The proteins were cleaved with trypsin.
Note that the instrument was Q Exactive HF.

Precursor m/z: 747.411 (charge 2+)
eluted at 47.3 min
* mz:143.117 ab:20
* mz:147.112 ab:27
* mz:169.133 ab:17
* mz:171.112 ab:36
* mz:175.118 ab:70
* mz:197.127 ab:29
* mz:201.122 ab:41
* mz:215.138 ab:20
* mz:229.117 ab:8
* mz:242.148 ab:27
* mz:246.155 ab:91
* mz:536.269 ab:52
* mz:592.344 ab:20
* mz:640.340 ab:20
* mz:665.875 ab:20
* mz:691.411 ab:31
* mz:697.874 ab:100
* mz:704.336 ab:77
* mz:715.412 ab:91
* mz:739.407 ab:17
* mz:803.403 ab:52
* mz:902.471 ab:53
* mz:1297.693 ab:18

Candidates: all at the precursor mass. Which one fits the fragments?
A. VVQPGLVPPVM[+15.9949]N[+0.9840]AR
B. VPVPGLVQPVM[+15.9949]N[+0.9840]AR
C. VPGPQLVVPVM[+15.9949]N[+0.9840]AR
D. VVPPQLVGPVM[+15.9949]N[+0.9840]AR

C
In terms of matched b and y ions, the counts are 4 for A, 6 for B, 10 for C and 4 for D.

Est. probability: 90%
Other possibilities: VPGPQLVVP[+15.9949]VMN[+0.9840]AR, 5%
Ions assigned (top candidate): 169.133 (a2) | 175.118 (y1) | 197.127 (b2) | 242.148 (int QL) | 246.155 (y2) | 592.344 (b6) | 640.340 (y6-CH4SO) | 665.875 (y13-CH4SO²⁺) | 691.411 (b7) | 697.874 (y13²⁺) | 704.336 (y6) | 715.412 (prec-CH4SO²⁺) | 739.407 (y7-CH4SO) | 803.403 (y7) | 902.471 (y8) | 1297.693 (y12)